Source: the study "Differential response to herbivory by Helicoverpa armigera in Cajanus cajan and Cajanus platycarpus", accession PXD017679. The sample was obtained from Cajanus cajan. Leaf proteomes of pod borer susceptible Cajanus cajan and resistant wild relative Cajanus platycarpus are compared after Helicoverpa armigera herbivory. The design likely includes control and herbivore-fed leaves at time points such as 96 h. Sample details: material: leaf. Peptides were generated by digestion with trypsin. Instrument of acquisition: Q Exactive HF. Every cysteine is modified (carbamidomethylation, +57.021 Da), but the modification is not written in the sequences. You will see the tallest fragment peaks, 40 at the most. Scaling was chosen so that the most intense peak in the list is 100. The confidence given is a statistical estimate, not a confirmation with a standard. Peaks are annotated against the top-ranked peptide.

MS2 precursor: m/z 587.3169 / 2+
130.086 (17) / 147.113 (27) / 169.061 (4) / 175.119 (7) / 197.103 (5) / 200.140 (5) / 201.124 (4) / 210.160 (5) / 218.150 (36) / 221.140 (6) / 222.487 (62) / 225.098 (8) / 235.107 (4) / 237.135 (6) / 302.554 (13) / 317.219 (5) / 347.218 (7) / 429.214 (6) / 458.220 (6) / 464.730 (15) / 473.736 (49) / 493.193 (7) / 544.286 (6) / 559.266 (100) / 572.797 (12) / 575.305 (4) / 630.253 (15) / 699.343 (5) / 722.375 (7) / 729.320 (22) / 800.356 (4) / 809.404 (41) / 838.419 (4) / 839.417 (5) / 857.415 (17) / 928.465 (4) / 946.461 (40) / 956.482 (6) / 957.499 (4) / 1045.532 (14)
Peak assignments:
m/z 147.11: y1
m/z 218.15: y2
m/z 317.22: y3
m/z 575.31: y5
m/z 722.38: y6
m/z 809.40: y7
m/z 946.46: y8
m/z 473.74: y8 2+
m/z 1045.53: y9
m/z 857.42: b7
m/z 429.21: b7 2+
m/z 956.48: b8
m/z 130.09: y1-NH3
m/z 200.14: y2-H2O
m/z 201.12: y2-NH3
m/z 464.73: y8-H2O 2+
m/z 210.16: b2-H2O
m/z 347.22: b3-H2O
m/z 197.10: internal-HS-CO
m/z 225.10: internal-HS
m/z 235.11: internal-SF
m/z 237.14: internal-VH
m/z 493.19: internal-SFEE
Best match: KVHSFEEVAK - 0.99
Formula: C53H84N14O16 | Error: +0.2 ppm | Share of listed intensity explained: 54% | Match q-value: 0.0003 | Protein: Cytochrome b5 isoform 1 (KK1_033621, A0A151RQQ6) | Position in protein: 6-15 | Precursor neutral mass: 1172.619 Da | Order not shown by the fragments: none